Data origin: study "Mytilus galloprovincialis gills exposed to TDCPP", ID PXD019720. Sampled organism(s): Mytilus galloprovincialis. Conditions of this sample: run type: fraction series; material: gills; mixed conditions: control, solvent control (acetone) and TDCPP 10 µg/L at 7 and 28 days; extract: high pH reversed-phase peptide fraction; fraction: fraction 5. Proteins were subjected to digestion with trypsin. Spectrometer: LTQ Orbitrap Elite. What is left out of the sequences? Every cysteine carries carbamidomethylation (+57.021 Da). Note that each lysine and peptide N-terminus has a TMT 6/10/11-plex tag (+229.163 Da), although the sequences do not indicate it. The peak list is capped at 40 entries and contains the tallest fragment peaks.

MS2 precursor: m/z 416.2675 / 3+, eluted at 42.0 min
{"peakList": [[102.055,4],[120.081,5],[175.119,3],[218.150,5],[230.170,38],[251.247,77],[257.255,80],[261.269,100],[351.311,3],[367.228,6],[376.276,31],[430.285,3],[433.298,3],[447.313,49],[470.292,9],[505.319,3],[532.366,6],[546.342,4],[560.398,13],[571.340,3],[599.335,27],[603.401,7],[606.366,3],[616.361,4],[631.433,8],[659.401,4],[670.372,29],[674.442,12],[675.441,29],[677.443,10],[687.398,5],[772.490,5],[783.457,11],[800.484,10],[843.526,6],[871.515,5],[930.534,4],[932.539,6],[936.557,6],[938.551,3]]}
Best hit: RTEALAK
Conf.: 98%
Elemental formula: C49[13C]8H101N13[15N]2O15 | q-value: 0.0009 | Source protein: Plasminogen activator inhibitor 1 RNA-binding protein (MGAL_10B089879, A0A8B6ER32) | Organism: Mytilus galloprovincialis | Neutral mass: 1245.781 Da | Order not shown by the fragments: R1-E3
Ions assigned: 102.06 = E immonium; 230.17 = cleaved tag; 376.28 = y1; 430.29 = y2-NH3; 447.31 = y2; 470.29 = b2-NH3; 560.40 = y3; 599.34 = b3-NH3; 616.36 = b3; 631.43 = y4; 659.40 = a4; 670.37 = b4-NH3; 687.40 = b4; 772.49 = a5; 783.46 = b5-NH3; 800.48 = b5; 843.53 = a6; 871.52 = b6